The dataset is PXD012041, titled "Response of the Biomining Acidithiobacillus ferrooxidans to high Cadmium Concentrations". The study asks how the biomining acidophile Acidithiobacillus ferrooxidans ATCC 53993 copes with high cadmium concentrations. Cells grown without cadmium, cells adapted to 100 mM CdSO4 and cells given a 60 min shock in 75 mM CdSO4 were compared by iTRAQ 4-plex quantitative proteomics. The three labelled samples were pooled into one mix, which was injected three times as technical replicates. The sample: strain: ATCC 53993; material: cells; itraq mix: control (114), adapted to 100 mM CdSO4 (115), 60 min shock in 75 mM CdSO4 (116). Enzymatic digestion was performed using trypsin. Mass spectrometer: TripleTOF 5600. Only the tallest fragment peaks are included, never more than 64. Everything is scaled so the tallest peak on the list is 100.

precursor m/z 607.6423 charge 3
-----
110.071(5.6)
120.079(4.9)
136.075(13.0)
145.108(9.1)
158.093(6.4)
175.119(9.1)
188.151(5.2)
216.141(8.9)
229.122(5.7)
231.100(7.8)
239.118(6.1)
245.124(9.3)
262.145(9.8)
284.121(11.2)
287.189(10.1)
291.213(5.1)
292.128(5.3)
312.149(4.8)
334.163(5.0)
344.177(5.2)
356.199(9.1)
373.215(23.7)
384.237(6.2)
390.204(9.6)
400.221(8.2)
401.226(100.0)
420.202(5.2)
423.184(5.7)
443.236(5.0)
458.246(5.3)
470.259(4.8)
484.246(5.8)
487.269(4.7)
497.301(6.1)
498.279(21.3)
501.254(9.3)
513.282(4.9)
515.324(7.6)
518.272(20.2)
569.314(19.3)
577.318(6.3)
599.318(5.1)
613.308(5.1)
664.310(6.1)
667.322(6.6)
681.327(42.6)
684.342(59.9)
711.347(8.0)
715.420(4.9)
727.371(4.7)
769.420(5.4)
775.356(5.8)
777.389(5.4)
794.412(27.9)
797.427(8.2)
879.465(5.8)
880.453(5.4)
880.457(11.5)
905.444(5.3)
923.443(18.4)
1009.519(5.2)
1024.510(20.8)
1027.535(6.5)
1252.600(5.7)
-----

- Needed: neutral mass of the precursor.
  A neutral mass of 1819.905 Da follows from (m/z − 1.00728) × 3.

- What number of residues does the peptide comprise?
  15 residues in total.

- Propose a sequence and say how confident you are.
  [+144.1021]-AANPADLTELYQQSR
How sure: high

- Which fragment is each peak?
  y1 175.119
y3 390.204
y4 518.272
y5 681.327
y6 794.412
y7 923.443
y8 1024.510
y10 1252.600
b2 287.189
b3 401.226
b4 498.279
b5 569.314
b6 684.342
b7 797.427
b9 1027.535
y1-17 158.093
y2-17 245.124
y5-17 664.310
y6-17 777.389
y7-18 905.444
b6-17 667.322
b8-18 880.457
b9-18 1009.519
a1 188.151
int(PAD) 284.121
int(YQ) 292.128
imm(Y) 136.075
cleaved tag 145.108

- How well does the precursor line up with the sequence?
  -7.4 ppm, based on a calculated m/z of 607.6468.

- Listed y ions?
  y1, y3, y4, y5, y6, y7, y8 and y10.

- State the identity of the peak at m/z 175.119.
  m/z: 175.119 | Ion: y1 | Description: the last residue (R), charge 1+

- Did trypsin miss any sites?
  Zero.